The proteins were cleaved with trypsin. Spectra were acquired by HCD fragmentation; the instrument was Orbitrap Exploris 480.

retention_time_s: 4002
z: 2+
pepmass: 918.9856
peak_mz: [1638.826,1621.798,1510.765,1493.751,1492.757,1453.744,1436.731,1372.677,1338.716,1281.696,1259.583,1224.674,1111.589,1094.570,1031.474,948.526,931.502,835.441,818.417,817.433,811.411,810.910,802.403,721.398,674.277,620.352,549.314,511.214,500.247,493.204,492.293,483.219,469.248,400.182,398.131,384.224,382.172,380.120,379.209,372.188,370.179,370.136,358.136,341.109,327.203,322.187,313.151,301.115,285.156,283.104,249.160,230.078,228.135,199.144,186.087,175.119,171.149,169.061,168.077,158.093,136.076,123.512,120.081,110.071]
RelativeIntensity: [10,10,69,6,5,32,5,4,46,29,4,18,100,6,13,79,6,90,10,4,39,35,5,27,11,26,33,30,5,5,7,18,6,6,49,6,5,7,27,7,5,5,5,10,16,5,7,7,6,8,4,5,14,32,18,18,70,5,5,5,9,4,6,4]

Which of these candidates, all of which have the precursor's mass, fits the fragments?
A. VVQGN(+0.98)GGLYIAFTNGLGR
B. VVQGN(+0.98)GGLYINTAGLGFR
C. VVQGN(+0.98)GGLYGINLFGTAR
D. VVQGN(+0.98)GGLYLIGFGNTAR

VVQGN(+0.98)GGLYINTAGLGFR, listed as B. b and y ion matches: 14 for A, 19 for B, 12 for C and 13 for D.

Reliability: 0.99
Assigned peaks: 175.119 y1 | 322.187 y2 | 379.209 y3 | 492.293 y4 | 549.314 y5 | 620.352 y6 | 721.398 y7 | 835.441 y8 | 948.526 y9 | 1111.589 y10 | 1224.674 y11 | 1281.696 y12 | 1338.716 y13 | 1453.744 y14 | 1510.765 y15 | 1638.826 y16 | 199.144 b2 | 327.203 b3 | 384.224 b4 | 158.093 y1-NH3 | 817.433 y8-H2O | 818.417 y8-NH3 | 931.502 y9-NH3 | 1094.570 y10-NH3 | 1492.757 y15-H2O | 1493.751 y15-NH3 | 1621.798 y16-NH3 | 810.910 y16-H2O^2 | 171.149 a2 | 186.087 internal-QG | 228.135 internal-VQ | 230.078 internal-GN(+0.98)G | 285.156 internal-VQG | 301.115 internal-QGN(+0.98) | 358.136 internal-QGN(+0.98)G | 400.182 internal-VQGN(+0.98) | 120.081 imm(F) | 136.076 imm(Y) | 811.411 y16-H2O^2 M+1